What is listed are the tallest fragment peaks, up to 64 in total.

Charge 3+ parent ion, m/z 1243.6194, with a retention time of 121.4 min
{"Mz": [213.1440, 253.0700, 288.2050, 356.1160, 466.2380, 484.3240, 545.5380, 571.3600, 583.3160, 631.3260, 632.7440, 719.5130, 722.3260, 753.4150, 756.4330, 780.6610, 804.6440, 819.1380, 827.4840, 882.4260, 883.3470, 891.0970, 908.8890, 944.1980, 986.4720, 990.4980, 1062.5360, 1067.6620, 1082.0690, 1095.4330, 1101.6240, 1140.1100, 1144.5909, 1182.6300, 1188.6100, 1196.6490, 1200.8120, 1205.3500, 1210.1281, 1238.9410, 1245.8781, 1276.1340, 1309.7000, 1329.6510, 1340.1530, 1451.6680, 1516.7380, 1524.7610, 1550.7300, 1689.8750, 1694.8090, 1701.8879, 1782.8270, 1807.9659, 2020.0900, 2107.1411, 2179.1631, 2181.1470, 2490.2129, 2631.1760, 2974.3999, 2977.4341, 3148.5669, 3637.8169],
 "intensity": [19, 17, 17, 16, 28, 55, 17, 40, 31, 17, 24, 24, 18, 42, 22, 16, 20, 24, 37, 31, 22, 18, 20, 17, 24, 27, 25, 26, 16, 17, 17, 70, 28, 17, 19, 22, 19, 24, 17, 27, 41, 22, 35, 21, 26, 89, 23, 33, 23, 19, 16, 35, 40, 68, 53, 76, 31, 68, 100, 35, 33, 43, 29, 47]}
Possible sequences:
  AQAALQAVNSVQSGNLALAASAAAVDAGM(+15.99)AM(+31.99)AGQSPVLR (0.40)
  none of these (0.60)
Precursor neutral mass: 3727.836 Da
Labelled peaks: y2 288.21; y4 484.32; y5 571.36; y7 756.43; y8 827.48; y9 990.50; y14 1451.67; y15 1550.73; y18^2+ 882.43; b6 583.32; b8 753.42; b19 1807.97; b24 2179.16; y28-18^2+ 1329.65

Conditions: Organism of origin: Homo sapiens. Recorded for this sample: material: esophageal biopsy. Protease for the digest: trypsin. Mass spectrometer: timsTOF Pro 2.